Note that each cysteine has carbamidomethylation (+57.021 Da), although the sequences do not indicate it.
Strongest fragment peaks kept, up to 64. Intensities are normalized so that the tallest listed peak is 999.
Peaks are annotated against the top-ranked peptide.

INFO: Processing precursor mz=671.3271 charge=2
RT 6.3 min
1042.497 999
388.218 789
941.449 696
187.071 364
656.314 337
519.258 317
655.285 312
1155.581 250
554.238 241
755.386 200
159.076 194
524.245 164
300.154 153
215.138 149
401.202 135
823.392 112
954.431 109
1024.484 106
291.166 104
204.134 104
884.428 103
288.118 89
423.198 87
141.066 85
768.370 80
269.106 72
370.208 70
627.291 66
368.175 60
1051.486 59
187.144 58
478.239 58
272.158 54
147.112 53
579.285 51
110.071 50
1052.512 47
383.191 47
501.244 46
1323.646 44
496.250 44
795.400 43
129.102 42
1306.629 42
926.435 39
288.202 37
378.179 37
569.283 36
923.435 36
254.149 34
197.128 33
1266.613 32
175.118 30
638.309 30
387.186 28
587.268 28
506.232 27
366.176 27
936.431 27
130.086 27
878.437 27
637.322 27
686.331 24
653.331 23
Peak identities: 110.071 [imm(H)], 129.102 [y(1)-H2O], 130.086 [y(1)-NH3], 147.112 [y(1)], 159.076 [a(2)], 187.071 [b(2)], 187.144 [internal-IT-CO], 197.128 [internal-IT-H2O], 204.134 [y(2)], 215.138 [internal-IT], 269.106 [internal-HM], 272.158 [a(3)], 288.118 [internal-TGE], 291.166 [y(3)], 300.154 [b(3)], 366.176 [internal-EVH], 368.175 [internal-VHM], 370.208 [y(4)-H2O], 383.191 [b(4)-H2O], 387.186 [internal-TGEV], 388.218 [y(4)], 401.202 [b(4)], 423.198 [internal-GEVH], 501.244 [y(5)-H2O], 519.258 [y(5)], 569.283 [y(11)-H2O(2+)], 587.268 [b(6)], 638.309 [y(6)-H2O], 656.314 [y(6)], 686.331 [b(7)], 755.386 [y(7)], 795.400 [a(8)], 823.392 [b(8)], 884.428 [y(8)], 923.435 [y(9)-H2O], 926.435 [a(9)], 936.431 [b(9)-H2O], 941.449 [y(9)], 954.431 [b(9)], 1024.484 [y(10)-H2O], 1042.497 [y(10)], 1051.486 [b(10)], 1155.581 [y(11)], 1266.613 [y(12)-H2O]
Possible sequences: {"GEITGEVHMPSGK": "99%"}
Monoisotopic mass: 1340.6395 Da
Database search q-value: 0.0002
Residues whose order the peaks leave open: G1-E2

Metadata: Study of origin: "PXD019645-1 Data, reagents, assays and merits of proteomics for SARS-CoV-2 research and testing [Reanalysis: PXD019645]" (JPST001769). Protease for the digest: trypsin. Run on Orbitrap Fusion Lumos.